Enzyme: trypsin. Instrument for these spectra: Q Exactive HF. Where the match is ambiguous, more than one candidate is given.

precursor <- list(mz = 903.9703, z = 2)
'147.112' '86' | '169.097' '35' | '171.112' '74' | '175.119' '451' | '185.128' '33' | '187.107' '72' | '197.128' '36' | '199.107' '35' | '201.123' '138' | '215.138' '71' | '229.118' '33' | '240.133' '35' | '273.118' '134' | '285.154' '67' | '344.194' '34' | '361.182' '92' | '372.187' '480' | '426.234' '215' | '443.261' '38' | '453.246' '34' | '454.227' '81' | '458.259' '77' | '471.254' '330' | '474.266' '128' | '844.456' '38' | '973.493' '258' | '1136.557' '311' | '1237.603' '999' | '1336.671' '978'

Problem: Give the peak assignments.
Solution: b2-H2O 169.10, y1 175.12, int(LA) 185.13, b2 187.11, int(VT) 201.12, b3-H2O 240.13, y2-NH3 273.12, int(ANV) 285.15, a4 344.19, y3 361.18, b4 372.19, a5 443.26, b5-H2O 453.25, b5-NH3 454.23, b5 471.25, y4 474.27, y7 844.46, y8 973.49, y9 1136.56, y10 1237.60, y11 1336.67

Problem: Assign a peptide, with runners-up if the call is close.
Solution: VSANVVTYEEQILADR (0.99)

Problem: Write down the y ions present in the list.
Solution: y1, y3, y4, y7, y8, y9, y10 and y11.

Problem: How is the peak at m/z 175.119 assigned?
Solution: The ion y1 gives the peak at m/z 175.119; it corresponds to the last residue (R), charge 1+.

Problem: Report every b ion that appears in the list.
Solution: b2, b4 and b5.